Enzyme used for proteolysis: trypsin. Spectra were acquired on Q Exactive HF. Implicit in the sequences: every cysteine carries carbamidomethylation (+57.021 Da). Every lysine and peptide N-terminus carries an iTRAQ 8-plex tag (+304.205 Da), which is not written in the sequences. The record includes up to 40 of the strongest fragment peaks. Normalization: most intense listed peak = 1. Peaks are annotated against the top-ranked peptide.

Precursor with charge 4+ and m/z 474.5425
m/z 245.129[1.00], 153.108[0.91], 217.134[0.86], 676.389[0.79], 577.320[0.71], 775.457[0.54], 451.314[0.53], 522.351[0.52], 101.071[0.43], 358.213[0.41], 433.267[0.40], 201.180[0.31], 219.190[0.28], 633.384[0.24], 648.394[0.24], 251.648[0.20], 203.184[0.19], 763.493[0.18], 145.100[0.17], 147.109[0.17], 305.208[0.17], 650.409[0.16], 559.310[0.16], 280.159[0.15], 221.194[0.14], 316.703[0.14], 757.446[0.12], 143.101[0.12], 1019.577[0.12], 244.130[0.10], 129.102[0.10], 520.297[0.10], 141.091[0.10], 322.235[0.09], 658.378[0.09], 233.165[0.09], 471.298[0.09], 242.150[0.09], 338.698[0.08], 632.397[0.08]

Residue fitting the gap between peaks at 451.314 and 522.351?
It works out to 71.037, which fits alanine (A) (residue mass 71.037).

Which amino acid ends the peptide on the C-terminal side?
K, that is, lysine.

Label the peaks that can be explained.
y1 (451.31), y2 (522.35), y3 (650.41), y4 (763.49), b1 (433.27), b2 (520.30), b3 (577.32), b4 (676.39), b5 (775.46), b7 (1019.58), y3-H2O (632.40), y3-NH3 (633.38), b3-H2O (559.31), b4-H2O (658.38), b5-H2O (757.45), a4 (648.39), internal-PF-CO (217.13), internal-LQ (242.15), internal-SGV (244.13), internal-PF (245.13), internal-PFI (358.21), immonium Q (101.07), whole tag (305.21)

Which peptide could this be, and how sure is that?
QSGVVPFILQAK
Reliability: high
Lower-ranked matches: none found

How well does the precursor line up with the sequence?
That is an error of -4.9 ppm, since the calculated m/z is 474.5448.

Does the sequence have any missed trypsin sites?
None.